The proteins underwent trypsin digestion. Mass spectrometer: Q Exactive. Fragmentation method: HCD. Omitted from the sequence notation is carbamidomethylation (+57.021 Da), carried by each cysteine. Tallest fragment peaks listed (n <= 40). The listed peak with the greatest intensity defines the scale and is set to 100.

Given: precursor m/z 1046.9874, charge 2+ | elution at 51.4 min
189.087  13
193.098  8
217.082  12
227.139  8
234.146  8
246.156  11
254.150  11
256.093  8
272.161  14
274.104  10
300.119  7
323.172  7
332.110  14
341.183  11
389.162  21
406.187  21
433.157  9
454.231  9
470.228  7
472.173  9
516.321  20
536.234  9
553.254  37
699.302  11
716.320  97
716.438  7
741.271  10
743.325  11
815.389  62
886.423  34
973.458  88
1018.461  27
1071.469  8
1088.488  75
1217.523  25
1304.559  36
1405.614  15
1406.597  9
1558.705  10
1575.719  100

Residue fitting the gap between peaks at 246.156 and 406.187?
The spacing of 160.031 matches cysteine (C) with carbamidomethylation, whose residue mass is 160.031.

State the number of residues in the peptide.
Residue count: 18.

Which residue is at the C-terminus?
R, arginine.

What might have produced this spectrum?
M[Oxidation]QLSSLISEDSAVYFCAR
Confidence: 99%

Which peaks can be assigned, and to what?
189.087 int(SE-CO)
217.082 int(SE)
246.156 y2
256.093 int(DSA-H2O)
274.104 int(DSA)
332.110 int(SED)
389.162 y3-NH3
406.187 y3
536.234 y4-NH3
553.254 y4
716.320 y5
815.389 y6
886.423 y7
973.458 y8
1088.488 y9
1217.523 y10
1304.559 y11

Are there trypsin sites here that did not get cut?
There are none.

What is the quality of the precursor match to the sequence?
Theoretical m/z = 1046.9875, thus error = -0.1 ppm.

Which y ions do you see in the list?
y2, y3, y4, y5, y6, y7, y8, y9, y10 and y11.

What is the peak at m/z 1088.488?
m/z 1088.488 = y9; the last 9 residues (DSAVYFCAR), charge 1+.